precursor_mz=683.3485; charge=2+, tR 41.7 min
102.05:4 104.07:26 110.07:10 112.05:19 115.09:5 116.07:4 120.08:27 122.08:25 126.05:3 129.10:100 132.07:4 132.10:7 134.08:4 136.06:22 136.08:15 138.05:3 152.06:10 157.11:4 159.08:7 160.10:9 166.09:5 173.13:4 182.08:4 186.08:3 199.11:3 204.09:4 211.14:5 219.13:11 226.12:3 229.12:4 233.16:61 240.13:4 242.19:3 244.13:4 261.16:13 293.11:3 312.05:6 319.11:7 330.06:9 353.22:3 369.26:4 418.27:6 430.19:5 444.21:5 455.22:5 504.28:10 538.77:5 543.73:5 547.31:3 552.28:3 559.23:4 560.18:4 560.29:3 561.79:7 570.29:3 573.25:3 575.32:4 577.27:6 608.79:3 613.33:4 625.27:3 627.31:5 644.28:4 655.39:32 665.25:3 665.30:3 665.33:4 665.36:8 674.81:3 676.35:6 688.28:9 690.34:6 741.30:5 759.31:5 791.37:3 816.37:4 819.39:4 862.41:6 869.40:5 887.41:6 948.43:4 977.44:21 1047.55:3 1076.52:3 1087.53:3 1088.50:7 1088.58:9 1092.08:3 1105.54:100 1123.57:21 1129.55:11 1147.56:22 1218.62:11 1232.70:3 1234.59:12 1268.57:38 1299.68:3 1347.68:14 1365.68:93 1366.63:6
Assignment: FIKDADEEKASL 99%
Formula: C60H96N14O22; Calculated mass: 1364.6824 Da; Protein: CAP-Gly domain-containing linker protein 1 (CLIP1, P30622); Position in protein: 1220-1231
Ions assigned:
immonium E	102.05
immonium F	120.08
y1	132.10
y2	219.13
a2	233.16
b2	261.16
y4	418.27
int(KDAD)	430.19
b4	504.28
b9++	538.77
y5	547.31
b5	575.32
b11-H2O++	608.79
y6	676.35
b6	690.34
y7	791.37
b7	819.39
y8	862.41
b8	948.43
y9	977.44
b9	1076.52
y10-H2O	1087.53
y10-NH3	1088.50
y10	1105.54
b10-H2O	1129.55
b10	1147.56
y11	1218.62
b11	1234.59
precursor	1365.68

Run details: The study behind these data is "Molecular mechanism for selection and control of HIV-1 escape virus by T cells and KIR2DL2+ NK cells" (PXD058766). Species in the dataset: Homo sapiens and Human immunodeficiency virus 1. Conditions of this sample: strain: CD4.221-C*12:02; material: B lymphoblastoid cells; treatment: HIV-1 NL4-3 infection; genotype: virus wild type; time: 3 days post infection; extract: HLA class I peptides (W6/32 immunoprecipitation); fraction: even fraction pool. Digestion enzyme: none used. Tandem mass spectra were obtained on Q Exactive HF.